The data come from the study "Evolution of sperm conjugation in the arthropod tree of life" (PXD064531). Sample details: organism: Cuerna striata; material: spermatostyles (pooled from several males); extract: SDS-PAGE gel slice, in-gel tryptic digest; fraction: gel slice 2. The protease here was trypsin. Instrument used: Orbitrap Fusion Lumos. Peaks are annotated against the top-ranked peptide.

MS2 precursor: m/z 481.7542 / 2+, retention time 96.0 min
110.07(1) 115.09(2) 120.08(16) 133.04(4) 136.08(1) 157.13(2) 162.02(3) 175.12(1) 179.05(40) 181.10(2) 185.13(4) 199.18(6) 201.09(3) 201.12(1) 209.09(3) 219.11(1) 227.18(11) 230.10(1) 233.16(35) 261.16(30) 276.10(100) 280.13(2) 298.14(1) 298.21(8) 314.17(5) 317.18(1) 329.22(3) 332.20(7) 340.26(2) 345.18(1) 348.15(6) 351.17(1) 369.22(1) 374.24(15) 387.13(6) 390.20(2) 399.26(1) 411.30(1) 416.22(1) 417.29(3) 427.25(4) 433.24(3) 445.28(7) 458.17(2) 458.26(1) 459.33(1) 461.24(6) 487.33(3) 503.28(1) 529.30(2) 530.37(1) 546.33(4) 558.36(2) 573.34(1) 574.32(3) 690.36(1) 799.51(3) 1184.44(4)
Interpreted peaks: y1 +C(cam) 179.05, y2 +P 276.10, b2 +FI 261.16, b3 +I 374.24, b4 +L 487.33, b5 +A 558.36, y3-18 387.13, y4-18 458.17, a2 233.16, a4 459.33, a5 530.37, int LA-28 157.13, int LA 185.13, int II-28 199.18, int AE 201.09, int II 227.18, int AEP-18 280.13, int AEP 298.14, int ILA 298.21, int LAE 314.17, int IIL 340.26, int IILA 411.30, int ILAE 427.25, imm F 120.08, imm C(cam) 133.04
Best candidate: FIILAEPC(cam) [99%]
Monoisotopic mass: 961.4943 Da
Matched intensity: 79%
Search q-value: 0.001
Precursor neutral mass: 961.494 Da